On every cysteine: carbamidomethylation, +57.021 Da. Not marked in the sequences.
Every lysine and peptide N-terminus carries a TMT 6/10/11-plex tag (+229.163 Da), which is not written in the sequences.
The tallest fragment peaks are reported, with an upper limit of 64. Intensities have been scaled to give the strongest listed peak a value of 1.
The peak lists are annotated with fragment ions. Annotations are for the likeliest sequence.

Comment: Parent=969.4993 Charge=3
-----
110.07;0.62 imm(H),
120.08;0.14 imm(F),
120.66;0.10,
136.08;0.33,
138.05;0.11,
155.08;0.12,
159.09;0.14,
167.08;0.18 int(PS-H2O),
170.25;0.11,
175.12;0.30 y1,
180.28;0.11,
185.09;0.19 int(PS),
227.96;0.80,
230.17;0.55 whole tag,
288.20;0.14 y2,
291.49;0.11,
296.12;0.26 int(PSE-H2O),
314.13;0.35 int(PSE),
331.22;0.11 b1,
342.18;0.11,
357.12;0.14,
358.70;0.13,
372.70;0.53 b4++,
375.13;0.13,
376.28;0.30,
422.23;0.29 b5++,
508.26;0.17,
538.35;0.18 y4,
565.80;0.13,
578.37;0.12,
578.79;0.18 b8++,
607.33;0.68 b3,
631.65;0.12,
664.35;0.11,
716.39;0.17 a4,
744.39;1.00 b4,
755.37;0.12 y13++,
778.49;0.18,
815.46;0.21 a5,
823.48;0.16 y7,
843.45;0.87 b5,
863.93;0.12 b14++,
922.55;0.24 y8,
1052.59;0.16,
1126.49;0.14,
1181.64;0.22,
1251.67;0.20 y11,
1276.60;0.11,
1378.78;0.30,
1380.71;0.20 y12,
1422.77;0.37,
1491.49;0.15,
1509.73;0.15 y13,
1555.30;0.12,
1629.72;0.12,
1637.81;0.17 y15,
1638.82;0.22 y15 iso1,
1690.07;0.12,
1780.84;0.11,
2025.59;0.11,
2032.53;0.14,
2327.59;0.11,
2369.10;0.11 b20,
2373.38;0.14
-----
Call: TFEHVPSEIGAEEAEEVGVEHLLR
Est. probability: 99%
Molecular formula: C125[13C]4H201N32[15N]O43
Protein: 26S proteasome non-ATPase regulatory subunit 7 (Rpn8, P26270)

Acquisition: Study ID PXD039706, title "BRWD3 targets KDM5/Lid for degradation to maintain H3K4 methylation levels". Sample from Drosophila melanogaster. Sample details: material: embryos; time: 18-24 h after egg laying; extract: anti-HA immunoprecipitation; mixed conditions: BRWD3-HA IP and Oregon-R control IP, 3 replicates each. The proteins had been digested by trypsin. Instrument: Orbitrap Fusion; fragmentation: HCD.